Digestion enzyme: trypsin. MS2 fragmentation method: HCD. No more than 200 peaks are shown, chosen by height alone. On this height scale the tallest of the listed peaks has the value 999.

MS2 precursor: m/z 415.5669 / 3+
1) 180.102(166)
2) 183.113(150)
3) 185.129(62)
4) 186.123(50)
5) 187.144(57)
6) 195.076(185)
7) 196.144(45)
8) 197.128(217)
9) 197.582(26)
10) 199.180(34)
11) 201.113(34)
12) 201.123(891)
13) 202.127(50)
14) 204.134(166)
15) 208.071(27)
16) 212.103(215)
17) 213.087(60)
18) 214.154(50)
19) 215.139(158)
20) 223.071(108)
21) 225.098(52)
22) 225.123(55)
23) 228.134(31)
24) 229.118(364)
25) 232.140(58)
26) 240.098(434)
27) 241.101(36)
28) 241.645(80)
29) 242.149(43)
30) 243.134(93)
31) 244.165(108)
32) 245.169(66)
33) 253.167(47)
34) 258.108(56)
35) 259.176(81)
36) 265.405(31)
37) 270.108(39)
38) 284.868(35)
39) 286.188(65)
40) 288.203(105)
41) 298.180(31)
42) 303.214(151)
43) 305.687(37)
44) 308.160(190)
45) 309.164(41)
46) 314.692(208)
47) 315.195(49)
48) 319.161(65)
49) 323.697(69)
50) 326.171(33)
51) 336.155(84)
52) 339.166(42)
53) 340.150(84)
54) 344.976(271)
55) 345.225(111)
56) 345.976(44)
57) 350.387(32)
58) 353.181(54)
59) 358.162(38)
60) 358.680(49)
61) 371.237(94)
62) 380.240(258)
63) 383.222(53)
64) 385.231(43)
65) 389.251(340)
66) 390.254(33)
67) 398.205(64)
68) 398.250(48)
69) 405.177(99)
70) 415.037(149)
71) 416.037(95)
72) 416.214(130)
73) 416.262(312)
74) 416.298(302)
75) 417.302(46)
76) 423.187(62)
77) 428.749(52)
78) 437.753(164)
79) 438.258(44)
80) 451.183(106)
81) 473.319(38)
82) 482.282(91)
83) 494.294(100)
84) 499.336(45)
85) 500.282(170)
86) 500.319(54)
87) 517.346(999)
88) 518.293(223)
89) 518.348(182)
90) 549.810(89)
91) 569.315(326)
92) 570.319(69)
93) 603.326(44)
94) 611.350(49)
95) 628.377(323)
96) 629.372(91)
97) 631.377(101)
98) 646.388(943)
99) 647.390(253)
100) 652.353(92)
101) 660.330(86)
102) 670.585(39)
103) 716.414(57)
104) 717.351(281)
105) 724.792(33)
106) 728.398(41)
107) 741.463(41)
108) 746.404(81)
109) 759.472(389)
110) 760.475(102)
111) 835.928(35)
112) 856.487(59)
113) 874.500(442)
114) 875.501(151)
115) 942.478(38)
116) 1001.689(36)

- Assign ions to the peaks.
  187.144 TL-CO internal | 197.128 TL-H2O internal | 201.123 LD-CO internal | 202.127 LD-CO internal isotope | 214.154 QL-CO internal | 215.139 TL internal | 225.123 LE-H2O internal | 229.118 LD internal | 240.098 b2-H2O | 241.101 b2-H2O isotope | 242.149 QL internal | 243.134 LE internal | 258.108 b2 | 259.176 y4 2+ | 286.188 y2-NH3 | 303.214 y2 | 314.692 y5-H2O 2+ | 315.195 y5-H2O 2+ isotope | 323.697 y5 2+ | 340.150 DLE-H2O internal | 353.181 b3-H2O | 358.162 DLE internal | 371.237 y6-H2O 2+ | 380.240 y6 2+ | 428.749 y7-H2O 2+ | 437.753 y7 2+ | 438.258 y7 2+ isotope | 494.294 y8 2+ | 499.336 y4-H2O | 500.282 ETLR internal | 500.319 y4-NH3 | 517.346 y4 | 518.348 y4 isotope | 549.810 y9-NH3 2+ | 628.377 y5-H2O | 646.388 y5 | 647.390 y5 isotope | 741.463 y6-H2O | 759.472 y6 | 760.475 y6 isotope | 856.487 y7-H2O | 874.500 y7 | 875.501 y7 isotope | 942.478 b8

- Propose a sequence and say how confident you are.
  EQLDLETLRK
Confidence: 99%
Alternative assignments: n/a